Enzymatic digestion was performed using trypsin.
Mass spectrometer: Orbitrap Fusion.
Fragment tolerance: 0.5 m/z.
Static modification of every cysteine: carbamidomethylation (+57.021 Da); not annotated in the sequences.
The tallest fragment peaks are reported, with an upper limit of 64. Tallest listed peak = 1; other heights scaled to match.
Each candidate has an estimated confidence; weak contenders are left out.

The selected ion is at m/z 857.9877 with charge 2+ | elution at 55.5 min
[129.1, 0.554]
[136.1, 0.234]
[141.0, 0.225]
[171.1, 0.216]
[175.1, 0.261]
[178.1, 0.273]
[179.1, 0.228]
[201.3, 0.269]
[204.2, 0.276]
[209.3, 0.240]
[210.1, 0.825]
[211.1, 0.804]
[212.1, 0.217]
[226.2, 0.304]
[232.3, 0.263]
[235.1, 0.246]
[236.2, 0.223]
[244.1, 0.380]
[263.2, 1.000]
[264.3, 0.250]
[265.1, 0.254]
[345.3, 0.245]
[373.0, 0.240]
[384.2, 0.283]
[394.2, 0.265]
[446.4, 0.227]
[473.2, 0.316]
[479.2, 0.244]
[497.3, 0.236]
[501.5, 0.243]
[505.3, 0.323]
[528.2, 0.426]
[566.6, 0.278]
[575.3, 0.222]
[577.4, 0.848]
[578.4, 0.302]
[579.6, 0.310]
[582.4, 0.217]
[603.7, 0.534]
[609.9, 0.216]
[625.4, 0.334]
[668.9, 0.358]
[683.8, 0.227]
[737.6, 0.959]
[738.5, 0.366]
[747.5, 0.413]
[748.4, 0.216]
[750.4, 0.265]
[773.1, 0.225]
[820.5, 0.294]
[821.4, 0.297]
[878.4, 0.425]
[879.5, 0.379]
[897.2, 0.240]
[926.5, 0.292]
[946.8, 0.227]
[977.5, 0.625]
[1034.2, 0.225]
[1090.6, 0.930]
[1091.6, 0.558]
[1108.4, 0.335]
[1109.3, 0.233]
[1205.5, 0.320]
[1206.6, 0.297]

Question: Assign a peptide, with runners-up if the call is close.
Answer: LGAPASKLVMGIPTFGR, 0.99

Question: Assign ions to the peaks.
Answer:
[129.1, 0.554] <?>
[136.1, 0.234] <?>
[141.0, 0.225] <?>
[171.1, 0.216] <b2>
[175.1, 0.261] <y1>
[178.1, 0.273] <?>
[179.1, 0.228] <?>
[201.3, 0.269] <?>
[204.2, 0.276] <?>
[209.3, 0.240] <?>
[210.1, 0.825] <?>
[211.1, 0.804] <?>
[212.1, 0.217] <?>
[226.2, 0.304] <?>
[232.3, 0.263] <y2>
[235.1, 0.246] <?>
[236.2, 0.223] <?>
[244.1, 0.380] <?>
[263.2, 1.000] <?>
[264.3, 0.250] <?>
[265.1, 0.254] <?>
[345.3, 0.245] <?>
[373.0, 0.240] <?>
[384.2, 0.283] <?>
[394.2, 0.265] <?>
[446.4, 0.227] <?>
[473.2, 0.316] <?>
[479.2, 0.244] <?>
[497.3, 0.236] <b6>
[501.5, 0.243] <?>
[505.3, 0.323] <?>
[528.2, 0.426] <?>
[566.6, 0.278] <?>
[575.3, 0.222] <?>
[577.4, 0.848] <y5>
[578.4, 0.302] <y5 M+1>
[579.6, 0.310] <?>
[582.4, 0.217] <?>
[603.7, 0.534] <?>
[609.9, 0.216] <?>
[625.4, 0.334] <b7>
[668.9, 0.358] <b14++>
[683.8, 0.227] <?>
[737.6, 0.959] <y14++>
[738.5, 0.366] <?>
[747.5, 0.413] <y7>
[748.4, 0.216] <y7 M+1>
[750.4, 0.265] <?>
[773.1, 0.225] <y15++>
[820.5, 0.294] <b9-NH3>
[821.4, 0.297] <?>
[878.4, 0.425] <y8>
[879.5, 0.379] <?>
[897.2, 0.240] <?>
[926.5, 0.292] <?>
[946.8, 0.227] <?>
[977.5, 0.625] <y9>
[1034.2, 0.225] <?>
[1090.6, 0.930] <y10>
[1091.6, 0.558] <y10 M+1>
[1108.4, 0.335] <?>
[1109.3, 0.233] <?>
[1205.5, 0.320] <?>
[1206.6, 0.297] <?>

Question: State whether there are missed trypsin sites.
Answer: 1 missed, following K7.

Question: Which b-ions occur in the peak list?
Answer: b2, b6, b7 and b14.

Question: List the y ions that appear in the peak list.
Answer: y1, y2, y5, y7, y8, y9, y10, y14 and y15.

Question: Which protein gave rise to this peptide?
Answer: Chitinase-3-like protein 1 (CHI3L1, P36222), residues 247 to 263.